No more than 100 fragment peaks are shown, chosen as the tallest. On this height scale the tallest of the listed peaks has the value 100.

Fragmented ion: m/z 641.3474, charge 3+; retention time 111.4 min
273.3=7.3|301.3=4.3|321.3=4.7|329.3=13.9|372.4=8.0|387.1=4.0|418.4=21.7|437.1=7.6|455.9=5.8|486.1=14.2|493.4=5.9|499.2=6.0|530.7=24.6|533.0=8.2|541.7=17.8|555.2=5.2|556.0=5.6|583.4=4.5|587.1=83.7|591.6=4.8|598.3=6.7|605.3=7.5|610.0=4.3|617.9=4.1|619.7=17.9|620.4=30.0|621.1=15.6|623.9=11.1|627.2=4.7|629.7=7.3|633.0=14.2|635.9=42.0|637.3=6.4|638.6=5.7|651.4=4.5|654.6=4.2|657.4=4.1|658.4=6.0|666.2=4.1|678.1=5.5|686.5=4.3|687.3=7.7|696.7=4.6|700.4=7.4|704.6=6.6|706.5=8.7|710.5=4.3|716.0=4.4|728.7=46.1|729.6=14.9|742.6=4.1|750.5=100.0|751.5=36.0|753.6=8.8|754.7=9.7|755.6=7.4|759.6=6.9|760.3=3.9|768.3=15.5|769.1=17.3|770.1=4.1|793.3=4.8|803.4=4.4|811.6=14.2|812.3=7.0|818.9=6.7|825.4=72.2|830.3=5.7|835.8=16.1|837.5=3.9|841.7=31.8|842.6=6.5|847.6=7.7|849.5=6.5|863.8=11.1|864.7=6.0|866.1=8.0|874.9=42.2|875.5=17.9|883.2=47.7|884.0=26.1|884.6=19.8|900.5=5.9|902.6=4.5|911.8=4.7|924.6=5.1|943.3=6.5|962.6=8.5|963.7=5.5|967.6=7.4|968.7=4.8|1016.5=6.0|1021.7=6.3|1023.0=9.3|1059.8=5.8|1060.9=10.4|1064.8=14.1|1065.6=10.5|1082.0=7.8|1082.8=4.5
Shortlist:
1) (+229.16)-AANNGALPPDLSYIVR + a sodium ion in place of a proton (+21.982 Da) (site open) [very likely, 90%]
Source protein: Cytochrome c1, heme protein, mitochondrial (Cyc1, Q9D0M3) | Location: 187-202 | Taxon: Mus musculus
Interpreted peaks: a1+ (273.3); b1+ (301.3); b2+ (372.4); y9++ (541.7); b10++ (587.1); y5-NH3+ (620.4); b5+ (657.4); b6+ (728.7); b6+ 13C (729.6); y6+ (750.5); y6+ 13C (751.5); y15++ (811.6); b14++ (825.4); b7+ (841.7); b7+ 13C (842.6); b15++ (874.9)

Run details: Sample: Mus musculus. Conditions of this sample: strain: Diversity Outbred; material: heart; mixed in run: 10 mice of ages 6, 12 and 18 months, both sexes. Peptides were generated by digestion with trypsin. Acquisition: CID on Orbitrap Fusion. Low-resolution MS/MS; allow 0.5 m/z on fragment masses.